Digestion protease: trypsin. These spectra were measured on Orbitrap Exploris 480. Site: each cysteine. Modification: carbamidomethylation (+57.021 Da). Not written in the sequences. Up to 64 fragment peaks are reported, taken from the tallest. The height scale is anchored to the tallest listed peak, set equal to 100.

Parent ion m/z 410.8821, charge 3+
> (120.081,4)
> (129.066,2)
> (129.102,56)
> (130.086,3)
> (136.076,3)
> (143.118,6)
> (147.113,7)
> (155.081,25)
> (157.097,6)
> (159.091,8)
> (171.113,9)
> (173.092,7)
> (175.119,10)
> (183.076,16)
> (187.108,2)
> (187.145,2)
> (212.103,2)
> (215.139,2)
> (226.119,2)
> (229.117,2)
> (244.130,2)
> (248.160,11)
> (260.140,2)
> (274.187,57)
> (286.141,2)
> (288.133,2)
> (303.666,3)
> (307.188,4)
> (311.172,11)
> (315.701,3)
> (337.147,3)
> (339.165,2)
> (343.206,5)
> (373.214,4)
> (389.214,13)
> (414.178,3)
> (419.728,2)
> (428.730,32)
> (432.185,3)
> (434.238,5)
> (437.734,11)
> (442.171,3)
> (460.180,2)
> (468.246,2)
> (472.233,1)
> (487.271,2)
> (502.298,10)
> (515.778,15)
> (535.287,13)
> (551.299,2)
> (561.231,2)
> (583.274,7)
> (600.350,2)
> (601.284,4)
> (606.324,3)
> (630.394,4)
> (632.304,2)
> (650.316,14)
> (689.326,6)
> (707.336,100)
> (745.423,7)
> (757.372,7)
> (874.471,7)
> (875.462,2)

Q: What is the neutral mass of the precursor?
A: Mass (neutral) 1229.624 Da, computed as (m/z − 1.00728) × 3.

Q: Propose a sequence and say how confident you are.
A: EAGVEDKIDVR
Posterior probability: 99%

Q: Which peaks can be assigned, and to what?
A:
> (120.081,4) unknown
> (129.066,2) unknown
> (129.102,56) unknown
> (130.086,3) unknown
> (136.076,3) unknown
> (143.118,6) unknown
> (147.113,7) unknown
> (155.081,25) unknown
> (157.097,6) unknown
> (159.091,8) unknown
> (171.113,9) unknown
> (173.092,7) a2
> (175.119,10) y1
> (183.076,16) b2-H2O
> (187.108,2) unknown
> (187.145,2) unknown
> (212.103,2) unknown
> (215.139,2) unknown
> (226.119,2) unknown
> (229.117,2) unknown
> (244.130,2) unknown
> (248.160,11) unknown
> (260.140,2) unknown
> (274.187,57) y2
> (286.141,2) unknown
> (288.133,2) unknown
> (303.666,3) unknown
> (307.188,4) y5-NH3^2
> (311.172,11) unknown
> (315.701,3) y5^2
> (337.147,3) unknown
> (339.165,2) b4-H2O
> (343.206,5) unknown
> (373.214,4) y6^2
> (389.214,13) y3
> (414.178,3) unknown
> (419.728,2) unknown
> (428.730,32) y7-H2O^2
> (432.185,3) unknown
> (434.238,5) unknown
> (437.734,11) y7^2
> (442.171,3) unknown
> (460.180,2) unknown
> (468.246,2) unknown
> (472.233,1) unknown
> (487.271,2) y8^2
> (502.298,10) y4
> (515.778,15) y9^2
> (535.287,13) unknown
> (551.299,2) y10^2
> (561.231,2) unknown
> (583.274,7) unknown
> (600.350,2) unknown
> (601.284,4) unknown
> (606.324,3) unknown
> (630.394,4) y5
> (632.304,2) unknown
> (650.316,14) unknown
> (689.326,6) unknown
> (707.336,100) unknown
> (745.423,7) y6
> (757.372,7) unknown
> (874.471,7) y7
> (875.462,2) unknown
Probable co-eluting peptide: IGDTWTK, 2+, precursor 410.71. Ions: y1 147.113, b2 171.113, y2 248.160, b3 286.141, y3 434.238, y4 535.287, y5 650.316, y6 707.336